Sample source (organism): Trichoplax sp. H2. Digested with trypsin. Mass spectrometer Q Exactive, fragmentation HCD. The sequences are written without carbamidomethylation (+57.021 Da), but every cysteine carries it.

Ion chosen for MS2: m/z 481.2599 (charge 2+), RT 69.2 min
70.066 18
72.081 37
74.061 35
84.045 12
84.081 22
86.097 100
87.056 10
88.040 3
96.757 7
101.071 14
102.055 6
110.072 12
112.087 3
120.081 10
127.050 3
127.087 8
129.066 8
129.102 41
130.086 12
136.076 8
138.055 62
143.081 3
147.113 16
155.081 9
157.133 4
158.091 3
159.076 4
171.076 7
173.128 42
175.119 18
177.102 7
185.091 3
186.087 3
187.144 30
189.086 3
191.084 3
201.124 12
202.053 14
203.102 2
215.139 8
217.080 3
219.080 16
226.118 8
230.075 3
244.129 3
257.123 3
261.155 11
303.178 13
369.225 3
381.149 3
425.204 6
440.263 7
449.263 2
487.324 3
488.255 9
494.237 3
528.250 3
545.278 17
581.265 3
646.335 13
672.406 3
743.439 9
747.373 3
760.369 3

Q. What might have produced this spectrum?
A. AM[+15.9949]ANALLNK, very strong, 99%

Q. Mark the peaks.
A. y1 at 147.113 | y2 at 261.155 | y4 at 487.324 | y6 at 672.406 | y7 at 743.439 | b2 at 219.080 | y1-H2O at 129.102 | y1-NH3 at 130.086 | y2-NH3 at 244.129 | b2-CH4SO at 155.081 | b3-CH4SO at 226.118 | a2 at 191.084 | parent-CH4SO 2+ at 449.263 | ANA internal at 257.123 | imm K-NH3 at 84.081 | imm L/I at 86.097 | imm N at 87.056
Likely co-fragmented peptide: GGHELSLTTGNAGAR (3+, m/z 480.91): y1 at 175.119 | y3 at 303.178 | b4 at 381.149 | y5 at 488.255 | b5 at 494.237 | y6 at 545.278 | b6 at 581.265 | y8 at 747.373